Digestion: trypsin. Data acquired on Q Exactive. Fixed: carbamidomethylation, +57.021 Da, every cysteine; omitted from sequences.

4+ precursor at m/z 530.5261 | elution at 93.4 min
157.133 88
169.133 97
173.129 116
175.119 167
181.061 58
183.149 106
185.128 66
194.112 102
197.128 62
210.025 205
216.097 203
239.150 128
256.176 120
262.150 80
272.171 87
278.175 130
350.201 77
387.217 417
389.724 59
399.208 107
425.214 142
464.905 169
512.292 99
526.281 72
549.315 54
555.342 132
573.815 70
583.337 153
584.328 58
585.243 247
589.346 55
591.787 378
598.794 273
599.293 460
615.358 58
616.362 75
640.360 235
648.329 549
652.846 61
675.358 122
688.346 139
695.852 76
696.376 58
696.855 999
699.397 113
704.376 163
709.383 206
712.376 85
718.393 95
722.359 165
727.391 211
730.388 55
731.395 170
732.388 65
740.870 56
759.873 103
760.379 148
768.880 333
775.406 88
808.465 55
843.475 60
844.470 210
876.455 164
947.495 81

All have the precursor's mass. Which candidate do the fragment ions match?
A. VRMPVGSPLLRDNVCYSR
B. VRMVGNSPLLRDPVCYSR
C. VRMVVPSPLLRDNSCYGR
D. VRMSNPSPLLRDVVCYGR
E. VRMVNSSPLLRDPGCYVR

Answer: A

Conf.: 0.99
Marked peaks: y11++ (696.855); y10++ (648.329); b3 (387.217); y9++ (591.787); y13++ (768.880); y4 (585.243); b6 (640.360); b7 (727.391); b7-H2O (709.383); y11+++ (464.905); y1 (175.119); b5 (583.337); y13-H2O++ M+1 (760.379); y3 (425.214); y11-NH3++ (688.346); a5 (555.342); b2-NH3 (239.150); b2 (256.176); a7 (699.397); y13-H2O++ (759.873); b3++ (194.112); b14+++ (512.292); PV-CO internal (169.133); b13++ (718.393); y2 (262.150); PV internal (197.128)